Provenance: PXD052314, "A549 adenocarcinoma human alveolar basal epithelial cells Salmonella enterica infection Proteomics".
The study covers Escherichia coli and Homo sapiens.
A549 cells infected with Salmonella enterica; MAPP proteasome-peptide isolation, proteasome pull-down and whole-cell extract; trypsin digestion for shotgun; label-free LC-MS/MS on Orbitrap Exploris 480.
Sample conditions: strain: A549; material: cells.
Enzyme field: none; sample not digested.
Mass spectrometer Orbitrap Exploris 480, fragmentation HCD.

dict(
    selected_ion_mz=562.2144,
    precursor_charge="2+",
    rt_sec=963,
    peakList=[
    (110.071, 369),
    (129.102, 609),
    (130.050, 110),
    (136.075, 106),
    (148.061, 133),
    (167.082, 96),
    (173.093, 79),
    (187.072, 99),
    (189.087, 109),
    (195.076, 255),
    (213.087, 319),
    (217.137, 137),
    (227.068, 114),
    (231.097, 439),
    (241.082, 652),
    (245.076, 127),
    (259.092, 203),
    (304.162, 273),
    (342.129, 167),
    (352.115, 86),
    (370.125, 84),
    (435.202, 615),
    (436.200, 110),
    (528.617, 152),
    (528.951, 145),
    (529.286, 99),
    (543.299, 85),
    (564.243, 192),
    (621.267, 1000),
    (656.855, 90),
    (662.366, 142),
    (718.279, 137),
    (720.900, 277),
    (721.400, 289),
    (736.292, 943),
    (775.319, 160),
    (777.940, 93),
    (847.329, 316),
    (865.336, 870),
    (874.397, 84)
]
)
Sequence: EEEDGEMRE [99%]
Molecular formula: C42H66N12O22S
Calculated monoisotopic mass: 1122.4135 Da
Precursor mass error: +0.6 ppm
Share of listed intensity explained: 61%
Protein: Small nuclear ribonucleoprotein F (SNRPF, P62306)
Residues: 78-86
Organism: Homo sapiens
Order not fixed by the main ion series: none
Annotated peaks: 130.05 is y1-H2O | 148.06 is y1 | 187.07 is int. GE | 227.07 is int. ED-H2O | 231.10 is a2 | 241.08 is b2-H2O | 245.08 is int. ED | 259.09 is b2 | 304.16 is y2 | 370.13 is b3-H2O | 435.20 is y3 | 564.24 is y4 | 621.27 is y5 | 718.28 is y6-H2O | 736.29 is y6 | 847.33 is y7-H2O | 865.34 is y7